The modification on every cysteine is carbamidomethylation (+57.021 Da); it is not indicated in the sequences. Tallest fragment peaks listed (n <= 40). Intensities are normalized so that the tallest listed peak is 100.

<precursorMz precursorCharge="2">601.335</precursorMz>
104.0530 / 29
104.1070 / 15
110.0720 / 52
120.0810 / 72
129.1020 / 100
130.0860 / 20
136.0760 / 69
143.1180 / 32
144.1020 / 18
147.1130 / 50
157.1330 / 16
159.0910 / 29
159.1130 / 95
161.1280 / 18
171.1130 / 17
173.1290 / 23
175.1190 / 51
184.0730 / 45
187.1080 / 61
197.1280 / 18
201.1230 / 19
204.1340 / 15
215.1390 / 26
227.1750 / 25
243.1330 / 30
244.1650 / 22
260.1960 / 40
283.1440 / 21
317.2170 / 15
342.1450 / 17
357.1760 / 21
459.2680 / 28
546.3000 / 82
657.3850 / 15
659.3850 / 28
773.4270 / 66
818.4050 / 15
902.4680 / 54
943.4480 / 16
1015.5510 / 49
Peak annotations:
  175.12 y1 +R
  459.27 y4 +GIN
  546.30 y5 +S
  659.39 y6 +I
  773.43 y7 +N
  902.47 y8 +E
  1015.55 y9 +L
  187.11 b2 +SV
  159.11 a2
  357.18 internal-LEN
Possible peptides: {"SVLENISGINR": "90%"}
Mods: none; Theoretical neutral mass: 1200.6463 Da; Matched intensity: 37%; Backbone bonds with an ion: 7 of 10; From protein: Bromodomain protein-1 (bdp-1, Q7S8S6); Position in protein: 16-26; Organism: Neurospora crassa; Stretches of unproven order: S1-V2, G8-N10

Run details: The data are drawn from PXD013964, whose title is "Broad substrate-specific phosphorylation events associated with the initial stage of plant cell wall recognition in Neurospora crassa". The sample was obtained from Neurospora crassa. Recorded for this sample: strain: FGSC 2489; genotype: wild type; medium: Vogel's salts, pre-grown on 2% sucrose; treatment: glucomannodextrins; dose: 2 mM; time: 2 minute. The protease here was trypsin. The experiment used Q Exactive as its mass spectrometer.